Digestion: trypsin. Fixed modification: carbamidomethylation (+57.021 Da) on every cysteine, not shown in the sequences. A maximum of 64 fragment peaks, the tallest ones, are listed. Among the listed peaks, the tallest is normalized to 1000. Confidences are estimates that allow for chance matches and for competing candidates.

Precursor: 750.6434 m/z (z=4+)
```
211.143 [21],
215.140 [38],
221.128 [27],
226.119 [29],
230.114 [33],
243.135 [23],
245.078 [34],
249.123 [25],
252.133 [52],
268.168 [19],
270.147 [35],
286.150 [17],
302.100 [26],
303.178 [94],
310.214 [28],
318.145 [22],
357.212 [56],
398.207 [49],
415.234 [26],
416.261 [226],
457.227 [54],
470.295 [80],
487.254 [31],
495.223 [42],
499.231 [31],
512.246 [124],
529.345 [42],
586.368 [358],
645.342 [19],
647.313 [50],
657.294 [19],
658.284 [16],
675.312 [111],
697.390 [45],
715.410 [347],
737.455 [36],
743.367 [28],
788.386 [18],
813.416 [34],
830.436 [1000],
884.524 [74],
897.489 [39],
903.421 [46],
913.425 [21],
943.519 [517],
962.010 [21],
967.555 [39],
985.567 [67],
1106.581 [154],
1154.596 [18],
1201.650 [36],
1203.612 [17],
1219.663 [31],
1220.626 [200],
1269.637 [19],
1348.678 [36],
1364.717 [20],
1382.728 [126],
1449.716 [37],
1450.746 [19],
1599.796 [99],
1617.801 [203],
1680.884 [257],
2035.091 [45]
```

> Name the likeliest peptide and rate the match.
LDKLPLGFTFSYPATQNYIDEGILQR (very high)

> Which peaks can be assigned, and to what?
| m/z | ion |
|---|---|
| 830.44 | y7 |
| 943.52 | y8 |
| 586.37 | y5 |
| 715.41 | y6 |
| 416.26 | y3 |
| 1617.80 | y14 |
| 1220.63 | y10 |
| 1106.58 | y9 |
| 1382.73 | b12 |
| 512.25 | int(PATQN) |
| 675.31 | int(PATQNY) |
| 1599.80 | y14-18 |
| 303.18 | y2 |
| 470.30 | b4 |
| 884.52 | b8 |
| 985.57 | b9 |
| 357.21 | b3 |
| 252.13 | int(PAT-18) |
| 697.39 | y6-18 |
| 495.22 | int(FSYP) |
| 529.35 | y4 |
| 967.56 | b9-18 |
| 1449.72 | y12 |
| 737.46 | b7 |
| 1348.68 | y11 |
| 1201.65 | b11-18 |
| 270.15 | int(PAT) |
| 245.08 | int(DE) |
| 813.42 | y7-17 |
| 230.11 | int(TQ) |
| 1219.66 | b11 |
| 221.13 | int(FT-28) |
| 415.23 | int(PLGF) |
| 302.10 | int(DEG) |
| 249.12 | int(FT) |
| 211.14 | int(LP) |
| 1364.72 | b12-18 |
| 286.15 | y2-17 |
| 1203.61 | y10-17 |

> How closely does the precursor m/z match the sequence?
m/z (calc) = 750.6433; error = +0.2 ppm.